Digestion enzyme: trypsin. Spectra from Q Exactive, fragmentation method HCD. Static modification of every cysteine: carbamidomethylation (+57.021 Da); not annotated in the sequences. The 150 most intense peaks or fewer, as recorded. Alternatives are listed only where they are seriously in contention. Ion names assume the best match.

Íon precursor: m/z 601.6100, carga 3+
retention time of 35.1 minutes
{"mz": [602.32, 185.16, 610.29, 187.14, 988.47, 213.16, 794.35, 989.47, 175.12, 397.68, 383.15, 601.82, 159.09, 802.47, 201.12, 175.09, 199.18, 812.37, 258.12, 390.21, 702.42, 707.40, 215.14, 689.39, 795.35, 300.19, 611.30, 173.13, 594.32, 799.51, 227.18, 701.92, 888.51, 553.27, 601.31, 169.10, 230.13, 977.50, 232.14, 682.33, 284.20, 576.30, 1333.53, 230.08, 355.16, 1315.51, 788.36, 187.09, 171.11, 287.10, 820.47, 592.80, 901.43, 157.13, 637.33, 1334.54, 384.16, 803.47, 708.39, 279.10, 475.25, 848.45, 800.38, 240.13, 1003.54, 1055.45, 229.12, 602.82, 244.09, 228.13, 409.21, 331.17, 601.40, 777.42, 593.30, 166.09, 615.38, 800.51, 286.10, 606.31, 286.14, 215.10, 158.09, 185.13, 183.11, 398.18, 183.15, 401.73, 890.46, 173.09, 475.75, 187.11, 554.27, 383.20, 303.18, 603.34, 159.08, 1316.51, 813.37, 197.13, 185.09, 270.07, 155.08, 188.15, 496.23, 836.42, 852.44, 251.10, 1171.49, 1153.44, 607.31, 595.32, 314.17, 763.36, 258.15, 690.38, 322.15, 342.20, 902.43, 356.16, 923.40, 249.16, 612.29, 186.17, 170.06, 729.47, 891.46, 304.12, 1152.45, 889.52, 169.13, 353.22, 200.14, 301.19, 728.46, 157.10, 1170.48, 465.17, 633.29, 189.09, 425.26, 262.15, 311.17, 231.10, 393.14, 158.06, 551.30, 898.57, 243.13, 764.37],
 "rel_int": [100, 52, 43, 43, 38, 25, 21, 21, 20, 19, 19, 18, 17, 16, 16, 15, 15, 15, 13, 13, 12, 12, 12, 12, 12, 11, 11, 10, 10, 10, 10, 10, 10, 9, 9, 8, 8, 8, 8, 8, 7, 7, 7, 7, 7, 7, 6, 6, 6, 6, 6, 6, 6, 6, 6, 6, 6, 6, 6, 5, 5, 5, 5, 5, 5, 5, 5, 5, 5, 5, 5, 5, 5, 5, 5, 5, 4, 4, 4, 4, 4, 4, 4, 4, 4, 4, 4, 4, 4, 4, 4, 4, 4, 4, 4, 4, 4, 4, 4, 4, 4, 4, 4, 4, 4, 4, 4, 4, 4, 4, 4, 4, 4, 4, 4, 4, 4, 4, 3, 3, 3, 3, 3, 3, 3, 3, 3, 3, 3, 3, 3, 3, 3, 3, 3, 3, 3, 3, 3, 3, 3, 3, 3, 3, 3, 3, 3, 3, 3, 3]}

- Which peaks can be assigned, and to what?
  175.12: y_1 +R, 303.18: y_2 +Q, 390.21: y_3 +S, 553.27: y_4 +Y, 610.29: y_5 +G, 812.37: y_6 +W[Oxidation], 1055.45: y_8 +NE, 1170.48: y_9 +D, 1333.53: y_10 +Y, 213.16: b_2 +VI, 284.20: b_3 +A, 158.09: y_1-NH3, 794.35: y_6-H2O, 397.68: y_6-H2O++, 923.40: y_7-H2O, 1152.45: y_9-H2O, 1153.44: y_9-NH3, 185.16: a_2, 393.14: internal YDN, 159.09: imm(W), 186.17: a_2 isotope, 398.18: y_6-H2O++ isotope, 554.27: y_4 isotope, 611.30: y_5 isotope, 795.35: y_6-H2O isotope, 813.37: y_6 isotope, 1171.49: y_9 isotope, 1334.54: y_10 isotope

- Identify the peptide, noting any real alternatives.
  VIAWYDNEW[Oxidation]GYSQR
How sure: probable, 90%
Close rivals: none found